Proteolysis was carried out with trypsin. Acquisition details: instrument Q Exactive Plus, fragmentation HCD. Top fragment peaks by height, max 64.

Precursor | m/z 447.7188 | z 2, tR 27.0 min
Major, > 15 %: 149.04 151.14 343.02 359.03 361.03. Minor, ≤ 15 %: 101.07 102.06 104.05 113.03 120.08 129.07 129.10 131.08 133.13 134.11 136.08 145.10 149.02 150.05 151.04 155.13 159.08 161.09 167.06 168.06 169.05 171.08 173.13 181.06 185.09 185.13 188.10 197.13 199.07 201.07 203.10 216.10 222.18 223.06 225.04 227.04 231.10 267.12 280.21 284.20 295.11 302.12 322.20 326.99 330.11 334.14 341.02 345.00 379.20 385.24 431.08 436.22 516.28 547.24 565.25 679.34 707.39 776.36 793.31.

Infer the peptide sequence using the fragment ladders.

The precursor appears at m/z 447.7188 with charge 2+; its neutral mass is 893.423 Da.

The y ions, taken from the C-terminus, build up from water plus a proton (19.018):
y1 151.14: +132.12 = K(+4.03)
y2 222.18: +71.04 = A
y3 385.24: +163.06 = Y
y4 516.28: +131.04 = M
y5 679.34: +163.06 = Y
Beyond the last y ion, up to the whole peptide (MH+): 215.09 = a gap (could be N + T, or Q + S, in either order)

The steps fix [215.09 Da]YMYAK(+4.03), where a mass stands for residues that they leave open.

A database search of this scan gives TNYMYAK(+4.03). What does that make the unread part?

Gap 215.09 -> TN (215.091)
The peptide's calculated mass is 893.425 Da.

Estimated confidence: confident
Peak assignments: imm. M (104.05), y1-H2O (133.13), y1-NH3 (134.11), imm. Y (136.08), y1 (151.14), a2 (188.10), b2-NH3 (199.07), b2 (216.10), y2 (222.18), y3 (385.24), y4 (516.28), y5 (679.34), y6-NH3 (776.36)